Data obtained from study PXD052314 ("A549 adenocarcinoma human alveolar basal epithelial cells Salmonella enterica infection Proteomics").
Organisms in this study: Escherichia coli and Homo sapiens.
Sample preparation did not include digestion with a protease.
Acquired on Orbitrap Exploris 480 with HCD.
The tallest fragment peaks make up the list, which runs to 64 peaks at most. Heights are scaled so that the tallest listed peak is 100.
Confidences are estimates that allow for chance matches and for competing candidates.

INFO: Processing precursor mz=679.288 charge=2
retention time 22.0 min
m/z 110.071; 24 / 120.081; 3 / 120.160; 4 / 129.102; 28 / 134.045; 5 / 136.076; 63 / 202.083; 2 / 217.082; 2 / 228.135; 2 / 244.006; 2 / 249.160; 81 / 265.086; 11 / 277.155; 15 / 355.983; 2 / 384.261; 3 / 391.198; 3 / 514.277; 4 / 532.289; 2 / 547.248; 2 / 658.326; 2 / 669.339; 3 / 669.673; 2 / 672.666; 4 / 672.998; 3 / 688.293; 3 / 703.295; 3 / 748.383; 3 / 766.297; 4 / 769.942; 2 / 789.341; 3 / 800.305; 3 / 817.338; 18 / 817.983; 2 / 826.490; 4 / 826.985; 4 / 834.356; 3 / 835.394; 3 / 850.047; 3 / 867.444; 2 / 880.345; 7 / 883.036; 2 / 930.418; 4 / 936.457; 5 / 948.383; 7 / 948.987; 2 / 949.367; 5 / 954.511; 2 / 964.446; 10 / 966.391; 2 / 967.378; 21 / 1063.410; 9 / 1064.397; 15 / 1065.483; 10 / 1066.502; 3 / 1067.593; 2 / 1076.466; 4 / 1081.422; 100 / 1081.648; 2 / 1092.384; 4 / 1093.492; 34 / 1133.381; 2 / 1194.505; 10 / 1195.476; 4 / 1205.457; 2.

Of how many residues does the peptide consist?
Residue count: 11.

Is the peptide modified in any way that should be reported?
Negative.

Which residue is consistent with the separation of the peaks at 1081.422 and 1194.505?
It works out to 113.083, which fits leucine or isoleucine (L/I) (residue mass 113.084).

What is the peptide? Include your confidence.
YINSNRSEEMD
Estimated probability: 0.99
Could also be: nothing close

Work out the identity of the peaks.
- y1, 134.045
- imm. Y, 136.076
- internal NS, 202.083
- internal SE, 217.082
- internal IN, 228.135
- a2, 249.160
- y2, 265.086
- b2, 277.155
- b3, 391.198
- b9 2+, 547.248
- y6, 766.297
- y7, 880.345
- a8, 936.457
- y8-H2O, 949.367
- b8, 964.446
- y8, 967.378
- y9-H2O, 1063.410
- y9-NH3, 1064.397
- b9-NH3, 1076.466
- y9, 1081.422
- b9, 1093.492
- y10, 1194.505

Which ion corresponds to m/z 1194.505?
Peak m/z 1194.505 -> y10: the last 10 residues (INSNRSEEMD), charge 1+.

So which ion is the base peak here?
The peak at m/z 1081.422 comes from y9, that is, the last 9 residues (NSNRSEEMD), charge 1+.